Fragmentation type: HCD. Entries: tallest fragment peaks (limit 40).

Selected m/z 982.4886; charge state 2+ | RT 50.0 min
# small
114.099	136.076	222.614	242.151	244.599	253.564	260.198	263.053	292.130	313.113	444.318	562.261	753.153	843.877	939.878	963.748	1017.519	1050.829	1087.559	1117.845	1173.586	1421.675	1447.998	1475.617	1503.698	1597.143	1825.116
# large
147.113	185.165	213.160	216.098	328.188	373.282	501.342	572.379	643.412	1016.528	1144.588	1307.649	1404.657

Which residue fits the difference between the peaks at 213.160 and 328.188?
Delta = 115.028; match: aspartate (D) (residue mass 115.027).

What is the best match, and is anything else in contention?
#1 IVDNTNYGADEEAAGALLK | secure, 99%

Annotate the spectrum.
147.113: y(1), 260.198: y(2), 373.282: y(3), 444.318: y(4), 501.342: y(5), 572.379: y(6), 643.412: y(7), 1016.528: y(10), 1087.559: y(11), 1144.588: y(12), 1307.649: y(13), 1421.675: y(14), 213.160: b(2), 328.188: b(3), 1404.657: y(14)-17, 185.165: a(2), 216.098: int(NT), 242.151: int(GAL), 292.130: int(YGA), 136.076: imm Y